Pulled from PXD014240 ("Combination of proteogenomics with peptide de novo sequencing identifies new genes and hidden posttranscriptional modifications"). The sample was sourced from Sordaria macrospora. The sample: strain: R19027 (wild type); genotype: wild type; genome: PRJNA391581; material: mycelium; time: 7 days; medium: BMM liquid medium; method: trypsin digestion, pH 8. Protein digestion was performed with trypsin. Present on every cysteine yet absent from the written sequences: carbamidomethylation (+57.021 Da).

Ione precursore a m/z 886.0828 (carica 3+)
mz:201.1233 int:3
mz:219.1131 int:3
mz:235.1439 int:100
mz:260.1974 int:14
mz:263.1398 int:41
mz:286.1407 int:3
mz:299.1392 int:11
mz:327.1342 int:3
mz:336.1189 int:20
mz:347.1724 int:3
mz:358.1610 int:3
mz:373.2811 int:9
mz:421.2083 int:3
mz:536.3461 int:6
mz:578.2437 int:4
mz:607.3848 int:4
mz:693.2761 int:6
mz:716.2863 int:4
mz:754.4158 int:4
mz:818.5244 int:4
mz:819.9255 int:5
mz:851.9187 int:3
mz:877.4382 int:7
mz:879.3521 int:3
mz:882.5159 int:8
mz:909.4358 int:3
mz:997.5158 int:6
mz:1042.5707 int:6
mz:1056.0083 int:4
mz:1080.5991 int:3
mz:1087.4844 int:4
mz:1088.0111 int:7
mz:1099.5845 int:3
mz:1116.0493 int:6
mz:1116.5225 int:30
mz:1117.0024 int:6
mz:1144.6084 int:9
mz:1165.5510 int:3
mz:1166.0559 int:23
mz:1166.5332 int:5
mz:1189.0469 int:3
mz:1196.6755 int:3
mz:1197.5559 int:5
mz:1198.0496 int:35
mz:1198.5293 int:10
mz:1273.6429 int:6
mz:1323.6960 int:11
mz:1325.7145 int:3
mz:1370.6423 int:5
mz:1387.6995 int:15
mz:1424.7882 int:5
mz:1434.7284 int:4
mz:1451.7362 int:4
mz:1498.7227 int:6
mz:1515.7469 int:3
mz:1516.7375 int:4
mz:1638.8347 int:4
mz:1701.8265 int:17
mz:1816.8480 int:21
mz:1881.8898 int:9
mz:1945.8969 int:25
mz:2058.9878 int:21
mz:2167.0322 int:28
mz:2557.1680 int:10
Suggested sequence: VYYGDLEDWQNEFDKM(+15.99)AYLIK (0.99)
PTMs: oxidation on M16 | Elemental formula: C123H174N26O38S | Intensity explained: 64% | Cleavages seen: 16 of 20 | Measured neutral mass: 2655.227 Da | Stretches of unproven order: Y3-D5, F13-D14, I20-K21
Marked peaks:
m/z 235.1439: a2
m/z 260.1974: y2
m/z 263.1398: b2
m/z 286.1407: GDL internal
m/z 299.1392: YY-CO internal
m/z 327.1342: YY internal
m/z 336.1189: YGD internal
m/z 347.1724: KM(+15.99)A internal
m/z 358.1610: DLE internal
m/z 373.2811: y3
m/z 536.3461: y4
m/z 607.3848: y5
m/z 754.4158: y6
m/z 882.5159: y7
m/z 1144.6084: y9
m/z 1165.5510: y19-CH4SO++
m/z 1189.0469: y19-NH3++
m/z 1197.5559: y19++
m/z 1273.6429: y10
m/z 1323.6960: y11-CH4SO
m/z 1387.6995: y11
m/z 1498.7227: y12-NH3
m/z 1515.7469: y12
m/z 1516.7375: y12 iso1
m/z 1701.8265: y13
m/z 1816.8480: y14
m/z 1945.8969: y15
m/z 2058.9878: y16
m/z 2167.0322: y18-CH4SO
m/z 2557.1680: y20